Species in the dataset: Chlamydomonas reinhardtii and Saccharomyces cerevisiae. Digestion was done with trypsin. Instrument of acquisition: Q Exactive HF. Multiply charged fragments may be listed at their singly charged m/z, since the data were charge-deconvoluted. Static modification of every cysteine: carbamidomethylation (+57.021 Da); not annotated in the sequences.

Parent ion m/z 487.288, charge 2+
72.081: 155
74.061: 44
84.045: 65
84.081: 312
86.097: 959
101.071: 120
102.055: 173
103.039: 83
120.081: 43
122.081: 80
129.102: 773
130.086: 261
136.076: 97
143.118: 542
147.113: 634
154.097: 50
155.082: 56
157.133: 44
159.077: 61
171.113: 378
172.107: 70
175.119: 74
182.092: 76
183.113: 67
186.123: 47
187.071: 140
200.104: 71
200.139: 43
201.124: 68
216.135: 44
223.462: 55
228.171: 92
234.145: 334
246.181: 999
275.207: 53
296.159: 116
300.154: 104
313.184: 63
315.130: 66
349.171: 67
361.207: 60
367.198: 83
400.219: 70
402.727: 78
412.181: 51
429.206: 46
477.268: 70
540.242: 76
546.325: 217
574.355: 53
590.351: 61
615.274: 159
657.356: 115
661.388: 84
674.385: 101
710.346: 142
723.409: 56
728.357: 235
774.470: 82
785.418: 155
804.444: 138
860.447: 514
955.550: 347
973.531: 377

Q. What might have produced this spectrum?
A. QALAIKDSK [99%]

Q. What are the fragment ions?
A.
| m/z | ion |
|---|---|
| 147.11 | y1 |
| 234.15 | y2 |
| 349.17 | y3 |
| 477.27 | y4 |
| 590.35 | y5 |
| 661.39 | y6 |
| 774.47 | y7 |
| 200.10 | b2 |
| 313.18 | b3 |
| 129.10 | y1-H2O |
| 130.09 | y1-NH3 |
| 216.14 | y2-H2O |
| 182.09 | b2-H2O |
| 296.16 | b3-NH3 |
| 367.20 | b4-NH3 |
| 723.41 | b7-NH3 |
| 101.07 | a1 |
| 172.11 | a2 |
| 84.05 | imm(Q-NH3) |
| 84.08 | imm(K-NH3) |
| 86.10 | imm(L/I) |

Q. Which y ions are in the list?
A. y1, y2, y3, y4, y5, y6 and y7.

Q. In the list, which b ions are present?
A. b2 and b3.

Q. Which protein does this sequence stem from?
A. DNA-directed RNA polymerase II subunit RPB1 (RPO21, P04050, Saccharomyces cerevisiae), residues 124 to 132.

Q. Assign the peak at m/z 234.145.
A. The signal at m/z 234.145 is annotated y2: the last 2 residues (SK), charge 1+.